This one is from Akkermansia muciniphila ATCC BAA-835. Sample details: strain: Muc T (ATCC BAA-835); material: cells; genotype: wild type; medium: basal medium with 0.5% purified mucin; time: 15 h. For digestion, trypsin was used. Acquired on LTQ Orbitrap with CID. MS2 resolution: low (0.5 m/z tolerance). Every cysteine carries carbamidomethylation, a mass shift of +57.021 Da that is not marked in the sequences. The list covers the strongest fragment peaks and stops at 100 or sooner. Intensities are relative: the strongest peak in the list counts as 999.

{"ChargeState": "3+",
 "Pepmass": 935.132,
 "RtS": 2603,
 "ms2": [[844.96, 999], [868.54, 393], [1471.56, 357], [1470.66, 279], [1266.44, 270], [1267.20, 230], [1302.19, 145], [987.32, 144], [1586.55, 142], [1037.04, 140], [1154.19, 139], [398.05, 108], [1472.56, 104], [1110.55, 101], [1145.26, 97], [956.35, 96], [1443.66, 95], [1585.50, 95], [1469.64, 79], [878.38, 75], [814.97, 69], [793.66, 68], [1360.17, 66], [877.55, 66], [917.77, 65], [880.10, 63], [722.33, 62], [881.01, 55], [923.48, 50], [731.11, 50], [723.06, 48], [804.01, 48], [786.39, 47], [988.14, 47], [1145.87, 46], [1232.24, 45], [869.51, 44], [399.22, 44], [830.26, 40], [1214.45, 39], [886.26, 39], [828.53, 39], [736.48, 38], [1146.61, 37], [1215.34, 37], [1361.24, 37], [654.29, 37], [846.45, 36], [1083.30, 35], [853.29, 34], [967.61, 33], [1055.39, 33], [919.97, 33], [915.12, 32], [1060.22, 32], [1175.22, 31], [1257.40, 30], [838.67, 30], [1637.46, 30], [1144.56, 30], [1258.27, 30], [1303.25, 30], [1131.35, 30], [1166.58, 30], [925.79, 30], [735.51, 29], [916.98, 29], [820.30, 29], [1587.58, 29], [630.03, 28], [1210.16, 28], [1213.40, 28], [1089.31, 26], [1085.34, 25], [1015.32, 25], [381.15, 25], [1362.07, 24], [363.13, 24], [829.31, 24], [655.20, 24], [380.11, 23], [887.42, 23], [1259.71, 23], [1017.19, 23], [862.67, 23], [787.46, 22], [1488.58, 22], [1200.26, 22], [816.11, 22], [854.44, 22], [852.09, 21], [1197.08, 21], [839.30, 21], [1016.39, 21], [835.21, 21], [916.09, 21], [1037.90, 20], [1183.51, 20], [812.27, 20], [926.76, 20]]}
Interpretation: AEAPQSFVVDMGKPYQVSSFSYLPR
Estimated probability: 99%
Formula: C128H191N31O38S | Bonds covered: 12 of 24 | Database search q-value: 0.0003 | Protein: alpha-L-fucosidase (Amuc_0392, B2UNB9) | Residues whose order the peaks leave open: A1-E2, P4-Q5, V9-M11, P14-Y15, S18-R25
Fragment ions: 844.96 y22+++ | 868.54 y23+++ | 1266.44 y22++ or b23++ | 1302.19 y23++ | 987.32 y17++ | 1037.04 y18++ | 1154.19 y20++ | 1110.55 y19++ | 1145.26 y20-H2O++ | 956.35 y8 | 1443.66 y12 | 814.97 y14++ | 722.33 y12++ | 731.11 b7 | 786.39 y13++ | 830.26 b8 | 1055.39 y9 | 1183.51 y10 | 812.27 b8-H2O